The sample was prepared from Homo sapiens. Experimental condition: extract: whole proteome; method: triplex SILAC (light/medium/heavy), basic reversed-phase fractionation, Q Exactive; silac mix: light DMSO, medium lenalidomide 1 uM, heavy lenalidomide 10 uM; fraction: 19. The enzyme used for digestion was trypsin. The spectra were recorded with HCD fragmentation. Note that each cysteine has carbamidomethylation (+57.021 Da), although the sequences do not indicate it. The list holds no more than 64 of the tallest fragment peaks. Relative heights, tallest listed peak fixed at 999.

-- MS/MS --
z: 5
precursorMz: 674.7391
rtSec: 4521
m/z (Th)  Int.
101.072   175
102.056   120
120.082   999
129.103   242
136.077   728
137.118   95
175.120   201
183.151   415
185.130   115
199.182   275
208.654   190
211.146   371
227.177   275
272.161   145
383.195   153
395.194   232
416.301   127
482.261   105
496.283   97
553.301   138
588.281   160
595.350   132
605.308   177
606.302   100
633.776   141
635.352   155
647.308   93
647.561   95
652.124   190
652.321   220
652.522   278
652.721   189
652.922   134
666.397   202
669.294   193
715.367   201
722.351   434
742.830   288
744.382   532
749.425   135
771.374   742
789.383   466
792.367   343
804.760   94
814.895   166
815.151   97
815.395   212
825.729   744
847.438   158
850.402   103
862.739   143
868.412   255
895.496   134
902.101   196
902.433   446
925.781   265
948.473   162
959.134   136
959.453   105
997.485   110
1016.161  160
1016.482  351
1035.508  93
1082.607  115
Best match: LPIGDVATQYFADRDMFCAGRVPEEDLKR
Posterior probability: 0.90
PTMs: only the fixed ones
Elemental formula: C147H229N41O46S2
Theoretical neutral mass: 3368.6282 Da
Bond coverage: 13 of 28
Species: Homo sapiens
Precursor neutral mass: 3368.659 Da
Order not shown by the fragments: I3-D5, A12-F17, A19-D26, L27-K28
Ion assignments: imm Q = 101.07, imm E = 102.06, imm F = 120.08, imm Y = 136.08, y1 = 175.12, a2 = 183.15, y3++ = 208.65, b2 = 211.15, int. VAT = 272.16, int. PIGD = 383.20, y3 = 416.30, int. PIGDV = 482.26, b5 = 496.28, int. PIGDVA = 553.30, b6 = 595.35, y11++ = 635.35, y28^5 = 652.12, y28^5 isotope = 652.32, y28^5 2nd isotope = 652.52, y28^5 3rd isotope = 652.72, y12++ = 715.37, y18+++ = 722.35, b8-H2O = 749.43, y19+++ = 771.37, y20+++ = 825.73, y21+++ = 868.41, b9 = 895.50, y22+++ = 902.10, y22+++ isotope = 902.43, y23+++ = 925.78